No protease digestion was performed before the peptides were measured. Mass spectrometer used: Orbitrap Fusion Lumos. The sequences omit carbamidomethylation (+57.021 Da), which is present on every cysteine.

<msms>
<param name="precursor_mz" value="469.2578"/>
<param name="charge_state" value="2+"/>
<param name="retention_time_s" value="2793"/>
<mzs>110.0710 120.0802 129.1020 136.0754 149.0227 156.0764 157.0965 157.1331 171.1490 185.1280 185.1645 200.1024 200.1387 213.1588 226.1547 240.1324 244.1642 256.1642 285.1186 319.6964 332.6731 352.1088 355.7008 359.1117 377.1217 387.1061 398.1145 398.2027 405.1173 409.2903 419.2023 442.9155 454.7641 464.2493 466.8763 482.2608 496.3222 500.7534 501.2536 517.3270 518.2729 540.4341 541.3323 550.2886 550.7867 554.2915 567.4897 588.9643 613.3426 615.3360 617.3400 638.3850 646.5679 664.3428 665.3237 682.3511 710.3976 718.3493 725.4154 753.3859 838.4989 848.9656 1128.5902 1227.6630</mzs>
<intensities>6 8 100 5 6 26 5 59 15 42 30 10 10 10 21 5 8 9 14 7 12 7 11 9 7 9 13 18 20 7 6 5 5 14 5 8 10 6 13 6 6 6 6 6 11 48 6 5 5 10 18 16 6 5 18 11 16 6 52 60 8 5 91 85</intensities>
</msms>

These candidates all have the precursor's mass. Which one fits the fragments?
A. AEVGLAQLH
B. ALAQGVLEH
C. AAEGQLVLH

B

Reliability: near certain, 99%
Identified fragments:
110.0710,imm H
156.0764,y1
157.1331,a2
185.1280,b2
240.1324,y4-H2O^2
256.1642,b3
285.1186,y2
332.6731,y6-H2O^2
398.2027,y3
554.2915,y5
664.3428,y6-H2O
665.3237,y6-NH3
682.3511,y6
753.3859,y7